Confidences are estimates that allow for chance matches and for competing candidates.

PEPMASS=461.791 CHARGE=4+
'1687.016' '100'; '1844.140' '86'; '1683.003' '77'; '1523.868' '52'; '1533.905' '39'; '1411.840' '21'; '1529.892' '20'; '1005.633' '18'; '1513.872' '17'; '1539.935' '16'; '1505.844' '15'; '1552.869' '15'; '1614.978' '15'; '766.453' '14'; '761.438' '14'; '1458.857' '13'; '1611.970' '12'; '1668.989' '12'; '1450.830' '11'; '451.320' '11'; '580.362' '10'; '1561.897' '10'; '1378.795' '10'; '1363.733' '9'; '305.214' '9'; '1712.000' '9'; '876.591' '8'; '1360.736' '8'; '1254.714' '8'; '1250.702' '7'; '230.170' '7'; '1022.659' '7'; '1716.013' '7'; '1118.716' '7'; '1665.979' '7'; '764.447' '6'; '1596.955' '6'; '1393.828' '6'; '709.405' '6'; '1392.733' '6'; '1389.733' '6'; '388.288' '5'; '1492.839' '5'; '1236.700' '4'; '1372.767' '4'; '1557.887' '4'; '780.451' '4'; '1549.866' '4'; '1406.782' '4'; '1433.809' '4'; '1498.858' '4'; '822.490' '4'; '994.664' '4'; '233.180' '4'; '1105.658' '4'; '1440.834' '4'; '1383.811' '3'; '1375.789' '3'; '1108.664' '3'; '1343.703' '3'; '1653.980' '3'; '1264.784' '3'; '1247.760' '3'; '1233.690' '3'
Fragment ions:
  451.320 y1 +K(+304.21)
  580.362 y2 +E
  709.405 y3 +E
  822.490 y4 +L
  1022.659 b3 +(+304.21)-RK(+304.21)E
  1264.784 b5 +LE
  1393.828 b6 +E
  876.591 b2-NH3
  1005.633 b3-NH3
  1118.716 b4-NH3
  1247.760 b5-NH3
  994.664 a3
  1844.140 precursor
  305.214 tag ion
Candidate sequences:
1) (+304.21)-RK(+304.21)ELEEK(+304.21) (fairly high)
Elemental formula: C63[13C]21H145N15[15N]6O23; Monoisotopic mass: 1843.1349 Da; Intensity explained: 22%; Bond coverage: 4 of 6; Neutral mass: 1843.135 Da; Stretches of unproven order: R1-E3

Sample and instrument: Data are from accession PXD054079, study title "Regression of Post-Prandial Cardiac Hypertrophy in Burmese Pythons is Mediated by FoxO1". The analysed material came from Python bivittatus. Sample conditions: material: heart ventricle tissue; mixed: pooled feeding timepoints (TMT multiplex). Digestion of the proteins employed trypsin. Data acquired on Q Exactive HF-X. Peaks come from MaxQuant's processed lists, in which most multiply charged fragments are given as 1+.